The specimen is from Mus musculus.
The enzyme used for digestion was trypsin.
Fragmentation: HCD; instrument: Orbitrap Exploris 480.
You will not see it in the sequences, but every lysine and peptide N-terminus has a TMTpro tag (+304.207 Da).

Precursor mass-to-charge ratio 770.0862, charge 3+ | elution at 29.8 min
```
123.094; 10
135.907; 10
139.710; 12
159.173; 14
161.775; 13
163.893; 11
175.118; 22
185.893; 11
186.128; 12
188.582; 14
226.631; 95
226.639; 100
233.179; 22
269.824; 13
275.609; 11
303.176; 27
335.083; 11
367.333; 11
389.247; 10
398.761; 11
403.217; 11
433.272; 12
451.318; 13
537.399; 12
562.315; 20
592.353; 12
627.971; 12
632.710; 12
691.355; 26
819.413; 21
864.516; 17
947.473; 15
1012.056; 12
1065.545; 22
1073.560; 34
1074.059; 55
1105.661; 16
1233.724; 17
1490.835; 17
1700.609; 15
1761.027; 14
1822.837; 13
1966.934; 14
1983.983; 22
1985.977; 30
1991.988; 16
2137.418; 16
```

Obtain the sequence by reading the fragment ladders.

The precursor ion at m/z 770.0862 carries charge 3+, so its neutral mass is 2307.237 Da.

The y-ion series, read from the C-terminus, with a start of 19.018 (water plus a proton):
y1 175.118: +156.100 = R
y2 303.176: +128.058 = Q
y4 864.516: +561.340 = a mass that would fit E + K(+304.21)
y6 1105.661: +241.145 = a mass that would fit L/I + Q
y7 1233.724: +128.063 = Q
Final y -> MH+: 1074.52 = an unread stretch

For the b series, read from the N-terminus and start from a proton (1.007):
b1 433.272: +432.265 = Q with the terminal +304.21
b2 562.315: +129.043 = E
b3 691.355: +129.040 = E
b4 819.413: +128.058 = Q
b5 947.473: +128.060 = Q

Joining the ladders at b 947.473 and y 1233.724: 128.05 = Q

Putting the steps together: QEEQQQQ[241.145][561.340]QR. This is not a full sequence.

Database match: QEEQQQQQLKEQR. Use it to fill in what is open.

241.145 = QL (calculated 241.143)
561.340 = K[TMTpro]E (calculated 561.345)
The peptide's calculated mass is 2307.243 Da.

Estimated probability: 99%
Peak identities:
mz,ion
175.118,y(1)
303.176,y(2)
433.272,b(1)
562.315,b(2)
691.355,b(3)
819.413,b(4)
864.516,y(4)
947.473,b(5)
1105.661,y(6)
1233.724,y(7)